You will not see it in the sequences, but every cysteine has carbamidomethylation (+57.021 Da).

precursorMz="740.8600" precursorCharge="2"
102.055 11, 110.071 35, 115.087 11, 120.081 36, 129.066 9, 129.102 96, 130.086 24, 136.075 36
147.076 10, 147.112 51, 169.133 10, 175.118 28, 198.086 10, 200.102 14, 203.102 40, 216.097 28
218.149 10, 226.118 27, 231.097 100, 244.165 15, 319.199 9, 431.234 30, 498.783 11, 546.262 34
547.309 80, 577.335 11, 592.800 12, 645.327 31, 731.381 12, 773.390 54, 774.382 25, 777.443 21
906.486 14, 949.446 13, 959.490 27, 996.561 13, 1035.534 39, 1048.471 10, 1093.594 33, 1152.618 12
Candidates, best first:
1. TESQEETVVMSLK (firm, 99%)
Mods: none
Molecular formula: C61H105N15O25S
Mass error: -4.9 ppm
Share of listed intensity explained: 37%
Bond coverage: 6 of 12
From protein: Caldesmon (CALD1, Q05682)
Residues: 217-229
Stretches of unproven order: T1-E2, S3-Q4, T7-V8, V9-L12
Peak assignments:
231.097	b2+
129.102	y1-H2O+
147.112	y1+
203.102	a2+
1035.534	y9+
130.086	y1-NH3+
777.443	y7+
906.486	y8+
577.335	y5+
102.055	Imm-E

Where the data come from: The sample was taken from Homo sapiens. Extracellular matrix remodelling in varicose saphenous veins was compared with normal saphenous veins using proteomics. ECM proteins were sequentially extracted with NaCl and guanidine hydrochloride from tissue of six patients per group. Sample conditions: material: saphenous vein tissue; clinical group: varicose vein; extract: 0.5 M NaCl extract. Precursors were fragmented using HCD.